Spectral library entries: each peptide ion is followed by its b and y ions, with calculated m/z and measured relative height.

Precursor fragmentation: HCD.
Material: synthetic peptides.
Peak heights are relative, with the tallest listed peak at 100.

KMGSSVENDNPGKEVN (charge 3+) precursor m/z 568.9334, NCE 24
1062.452,20 = b10+
986.454,3 = y9+
948.409,19 = b9+
872.411,1 = y8+
833.382,7 = b8+
786.870,94 = b15++
757.384,11 = y7+
737.336,50 = b14++
723.329,3 = y14++
719.339,19 = b7+
672.814,4 = b13++
643.341,100 = y6+
590.297,26 = b6+
558.252,6 = y10++
546.288,14 = y5+
531.730,23 = b10++
493.731,3 = y9++
491.228,7 = b5+
489.267,1 = y4+
474.708,17 = b9++
436.709,1 = y8++
417.195,3 = b8++
379.196,9 = y7++
361.172,1 = y3+
360.173,3 = b7++
322.174,83 = y6++
260.143,4 = b2+
232.129,6 = y2+
133.061,81 = y1+

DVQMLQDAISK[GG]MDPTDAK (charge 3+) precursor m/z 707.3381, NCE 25
1290.636,7 = y11+
1219.599,10 = y10+
1106.515,27 = y9+
1019.483,9 = y8+
1014.492,8 = b9+
953.456,66 = y16++
901.408,5 = b8+
889.427,100 = y15++
823.906,60 = y14++
777.345,22 = y7+
767.364,34 = y13++
715.344,5 = b6+
703.335,12 = y12++
672.335,6 = b11++
646.304,23 = y6+
645.822,4 = y11++
610.303,9 = y10++
587.286,8 = b5+
553.761,24 = y9++
531.277,39 = y5+
510.245,8 = y8++
474.202,16 = b4+
343.161,34 = b3+
333.177,3 = y3+
218.150,16 = y2+
215.103,23 = b2+
147.113,10 = y1+

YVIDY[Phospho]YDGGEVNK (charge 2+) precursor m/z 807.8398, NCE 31
1352.541,66 = y11+
1239.457,86 = y10+
1124.430,43 = y9+
897.343,3 = b6+
881.400,35 = y8+
718.337,22 = y7+
676.774,31 = y11++
620.232,4 = y10++
603.310,47 = y6+
546.288,12 = y5+
491.250,3 = b4+
360.224,12 = y3+
263.139,100 = b2+
261.156,25 = y2+
147.113,15 = y1+

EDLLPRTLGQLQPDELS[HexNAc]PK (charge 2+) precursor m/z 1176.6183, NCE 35
1818.960,3 = b16+
1705.875,9 = b15+
1576.833,21 = b14+
1364.753,62 = b12+
1236.695,16 = b11+
1123.611,13 = b10+
995.552,6 = b9+
938.531,8 = b8+
825.446,2 = b7+
724.399,6 = b6+
562.309,2 = b10++
471.245,2 = b4+
358.161,26 = b3+
245.077,17 = b2+
244.166,100 = y2+
147.113,21 = y1+

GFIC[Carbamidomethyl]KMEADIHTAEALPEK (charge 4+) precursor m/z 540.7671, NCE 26
995.516,1 = y9+
921.940,2 = y16++
858.457,14 = y8+
841.925,12 = y15++
837.884,4 = b15++
802.366,3 = b14++
777.877,13 = y14++
757.409,6 = y7+
737.347,2 = b6+
712.357,9 = y13++
702.326,3 = b12++
686.372,4 = y6+
652.657,100 = y17+++
647.836,10 = y12++
614.962,64 = y16+++
612.317,5 = y11++
561.619,4 = y15+++
557.329,4 = y5+
554.803,24 = y10++
498.261,8 = y9++
373.208,22 = y3+
318.181,3 = b3+
276.155,1 = y2+
205.097,19 = b2+
147.113,5 = y1+

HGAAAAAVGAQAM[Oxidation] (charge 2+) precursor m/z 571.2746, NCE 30
976.496,43 = b12+
905.459,57 = b11+
777.400,34 = b10+
706.363,47 = b9+
649.342,57 = b8+
550.273,66 = b7+
493.208,20 = y5+
479.236,23 = b6+
389.204,33 = b10++
353.685,53 = b9++
325.174,18 = b8++
237.090,100 = y2+
166.053,64 = y1+

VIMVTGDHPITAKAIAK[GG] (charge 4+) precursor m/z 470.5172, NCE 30
1026.631,17 = y9+
929.578,2 = y8+
833.951,6 = y15++
816.494,6 = y7+
768.431,36 = y14++
718.896,100 = y13++
715.446,4 = y6+
668.373,12 = y12++
644.409,3 = y5+
639.862,12 = y11++
582.348,12 = y10++
544.316,1 = b5+
532.284,3 = b10++
516.314,4 = y4+
513.819,4 = y9++
512.623,3 = y14+++
445.277,4 = y3+
426.910,2 = y11+++
344.200,6 = b3+
332.193,28 = y2+
261.156,24 = y1+
213.160,44 = b2+

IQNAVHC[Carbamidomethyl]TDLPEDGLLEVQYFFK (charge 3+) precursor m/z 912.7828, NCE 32
1663.774,4 = b15+
1584.794,12 = y13+
1550.690,10 = b14+
1493.669,3 = b13+
1487.742,9 = y12+
1378.642,4 = b12+
1358.699,17 = y11+
1249.599,1 = b11+
1243.672,18 = y10+
1186.651,9 = y9+
1155.559,2 = y19++
1152.547,100 = b10+
1106.025,3 = y18++
1073.567,73 = y8+
1039.463,72 = b9+
960.483,76 = y7+
924.436,6 = b8+
888.933,2 = b16++
849.443,1 = y14++
831.440,50 = y6+
823.388,11 = b7+
792.901,21 = y13++
775.849,25 = b14++
747.338,3 = b13++
732.372,33 = y5+
689.825,2 = b12++
663.357,16 = b6+
604.313,37 = y4+
576.777,4 = b10++
537.287,2 = y8++
526.298,5 = b5+
520.235,27 = b9++
441.250,32 = y3+
427.230,7 = b4+
356.193,4 = b3+
294.181,28 = y2+
242.150,21 = b2+
147.113,15 = y1+

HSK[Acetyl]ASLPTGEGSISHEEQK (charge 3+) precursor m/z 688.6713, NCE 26
1398.650,13 = y13+
1301.597,13 = y12+
1200.549,19 = y11+
1194.575,14 = b12+
1143.528,5 = y10+
1107.543,4 = b11+
1050.521,15 = b10+
1014.485,39 = y9+
963.974,33 = y18++
959.451,25 = b18++
957.464,20 = y8+
921.479,22 = b9+
920.458,26 = y17++
895.421,53 = b17++
870.432,19 = y7+
864.457,9 = b8+
835.405,18 = y16++
830.900,15 = b16++
799.886,6 = y15++
757.348,67 = y6+
699.828,82 = y13++
670.315,22 = y5+
666.357,100 = b6+
600.778,13 = y11++
597.791,5 = b12++
572.267,6 = y10++
554.275,12 = b11++
553.273,19 = b5+
533.257,13 = y4+
525.764,14 = b10++
507.746,33 = y9++
479.235,6 = y8++
466.241,10 = b4+
461.243,4 = b9++
435.719,9 = y7++
432.732,4 = b8++
404.214,4 = y3+
395.204,3 = b3+
382.208,3 = b7++
379.177,13 = y6++
275.171,18 = y2+
225.098,22 = b2+
147.113,17 = y1+

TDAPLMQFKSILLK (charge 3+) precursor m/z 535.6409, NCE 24
1107.659,2 = y9+
976.619,2 = y8+
848.560,1 = y7+
752.434,24 = y13++
701.492,1 = y6+
694.920,89 = y12++
659.402,100 = y11++
610.875,11 = y10++
573.397,2 = y5+
554.333,6 = y9++
288.119,15 = b3+
260.197,2 = y2+
217.082,47 = b2+
147.113,3 = y1+

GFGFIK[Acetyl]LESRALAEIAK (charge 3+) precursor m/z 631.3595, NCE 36
1370.800,8 = y12+
1200.695,21 = y11+
1087.611,18 = y10+
958.568,13 = y9+
844.491,56 = y15++
815.980,11 = y14++
742.446,76 = y13++
685.904,100 = y12++
600.851,58 = y11++
544.309,22 = y10++
531.314,13 = y5+
479.788,21 = y9++
460.277,5 = y4+
409.187,6 = b4+
331.234,24 = y3+
262.119,49 = b3+
218.150,78 = y2+
205.097,86 = b2+
147.113,57 = y1+

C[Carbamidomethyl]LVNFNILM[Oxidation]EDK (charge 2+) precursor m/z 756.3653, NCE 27
1351.693,3 = y11+
1250.591,3 = b10+
1238.609,74 = y10+
1139.540,85 = y9+
1121.548,3 = b9+
1025.497,32 = y8+
878.429,35 = y7+
861.429,7 = b7+
764.386,12 = y6+
748.345,6 = b6+
651.302,27 = y5+
634.302,7 = b5+
619.808,3 = y10++
538.218,22 = y4+
487.233,8 = b4+
391.182,9 = y3+
373.190,46 = b3+
274.122,100 = b2+
262.140,6 = y2+
147.113,5 = y1+

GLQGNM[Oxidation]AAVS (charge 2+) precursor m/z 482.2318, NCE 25
858.414,24 = b9+
759.345,100 = b8+
688.308,41 = b7+
665.292,2 = y7+
617.271,17 = b6+
494.228,3 = y5+
470.236,3 = b5+
356.193,3 = b4+
347.193,2 = y4+
299.171,14 = b3+
276.155,3 = y3+
205.118,62 = y2+
171.113,29 = b2+
106.050,70 = y1+